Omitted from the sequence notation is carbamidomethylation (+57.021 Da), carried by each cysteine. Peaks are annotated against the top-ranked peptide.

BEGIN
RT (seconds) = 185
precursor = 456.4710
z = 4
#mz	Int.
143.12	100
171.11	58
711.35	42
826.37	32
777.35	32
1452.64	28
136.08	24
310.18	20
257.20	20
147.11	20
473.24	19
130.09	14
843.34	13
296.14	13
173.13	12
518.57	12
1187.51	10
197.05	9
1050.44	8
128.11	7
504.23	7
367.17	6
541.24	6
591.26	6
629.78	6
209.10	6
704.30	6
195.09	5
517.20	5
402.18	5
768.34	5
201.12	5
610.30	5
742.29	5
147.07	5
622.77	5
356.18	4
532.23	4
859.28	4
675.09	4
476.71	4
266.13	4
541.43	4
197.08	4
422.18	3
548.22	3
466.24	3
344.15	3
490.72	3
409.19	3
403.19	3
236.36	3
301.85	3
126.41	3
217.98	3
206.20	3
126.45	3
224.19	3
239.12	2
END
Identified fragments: 130.09 = y1-NH3, 136.08 = Y immonium, 143.12 = a2, 147.11 = y1, 171.11 = b2, 173.13 = internal VT-CO, 195.09 = internal GH, 201.12 = internal VT, 209.10 = internal HA, 239.12 = internal TH, 266.13 = internal GHA, 296.14 = internal TGH, 310.18 = y2, 356.18 = y5 2+, 367.17 = internal TGHA, 402.18 = internal THY, 403.19 = internal GHAH, 473.24 = y3, 517.20 = internal N(+0.98)THY, 518.57 = y13 3+, 610.30 = y4, 629.78 = y10 2+, 711.35 = y5, 768.34 = y13-H2O 2+, 777.35 = y13 2+, 826.37 = y6, 1187.51 = y9, 1452.64 = y12
Ranked matches: {"VAVTGHAHSHN(+0.98)THYYK": 0.99}
Mods: deamidation on N11 | Chemical formula: C81H115N25O24 | Calculated monoisotopic mass: 1821.8547 Da | Error: +0.1 ppm | Bonds covered: 11 of 15 | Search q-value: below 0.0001 | Neutral mass: 1821.855 Da

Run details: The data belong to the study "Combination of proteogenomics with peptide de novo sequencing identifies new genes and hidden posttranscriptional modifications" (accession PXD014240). The biological source of the sample is Sordaria macrospora. Recorded for this sample: strain: R19027 (wild type); genotype: wild type; genome: PRJNA391581; material: mycelium; time: 7 days; medium: BMM liquid medium; method: trypsin digestion, pH 8. Proteins were digested with trypsin.